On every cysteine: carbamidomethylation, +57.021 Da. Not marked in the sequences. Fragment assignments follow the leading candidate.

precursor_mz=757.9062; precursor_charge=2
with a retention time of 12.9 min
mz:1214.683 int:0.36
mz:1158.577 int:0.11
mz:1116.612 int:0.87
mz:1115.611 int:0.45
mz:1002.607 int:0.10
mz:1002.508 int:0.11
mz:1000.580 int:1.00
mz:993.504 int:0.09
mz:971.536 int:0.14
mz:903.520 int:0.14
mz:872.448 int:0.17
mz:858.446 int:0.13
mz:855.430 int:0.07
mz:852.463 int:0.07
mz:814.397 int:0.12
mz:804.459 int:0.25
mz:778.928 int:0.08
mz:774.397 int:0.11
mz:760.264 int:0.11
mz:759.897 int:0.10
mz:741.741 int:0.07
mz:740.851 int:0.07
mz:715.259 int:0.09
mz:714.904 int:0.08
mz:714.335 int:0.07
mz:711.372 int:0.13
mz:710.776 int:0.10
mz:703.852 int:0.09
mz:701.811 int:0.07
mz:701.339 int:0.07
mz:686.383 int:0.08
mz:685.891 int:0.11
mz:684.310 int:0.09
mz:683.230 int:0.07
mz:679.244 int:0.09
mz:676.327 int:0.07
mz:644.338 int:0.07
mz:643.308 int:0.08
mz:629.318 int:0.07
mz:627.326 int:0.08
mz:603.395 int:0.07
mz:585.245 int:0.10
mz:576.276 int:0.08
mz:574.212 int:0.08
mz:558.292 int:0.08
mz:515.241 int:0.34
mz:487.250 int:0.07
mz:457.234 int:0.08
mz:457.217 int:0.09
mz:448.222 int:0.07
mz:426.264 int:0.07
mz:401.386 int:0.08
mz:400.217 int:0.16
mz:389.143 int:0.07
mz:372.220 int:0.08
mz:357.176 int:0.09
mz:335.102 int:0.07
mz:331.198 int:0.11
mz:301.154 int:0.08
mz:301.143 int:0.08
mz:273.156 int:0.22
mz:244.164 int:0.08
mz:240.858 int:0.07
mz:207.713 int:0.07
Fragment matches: 244.164 y2, 603.395 y5, 804.459 y7, 903.520 y8, 1000.580 y9, 1115.611 y10, 1214.683 y11, 685.891 y13++, 301.154 b4, 400.217 b5, 515.241 b6, 711.372 b8, 1158.577 b12, 993.504 b11-H2O, 273.156 a4, 487.250 a6, 644.338 PVNSVF internal
Call: SGGVVDPVNSVFLPK
Probability correct: 99%
Also possible: none in contention
Molecular formula: C69H111N17O21; Calculated monoisotopic mass: 1513.8140 Da; Precursor mass error: -10.7 ppm; From protein: Desmoplakin (Dsp, E9Q557); Protein positions: 2143-2157; Precursor neutral mass: 1513.798 Da; Termini: one end was not made by the enzyme

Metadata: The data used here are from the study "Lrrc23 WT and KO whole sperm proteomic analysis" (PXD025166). The sample was taken from Mus musculus. Sample conditions: material: sperm; genotype: Lrrc23 knockout; extract: urea lysate, trypsin digest. The proteins were cleaved with trypsin. Which instrument? timsTOF Pro.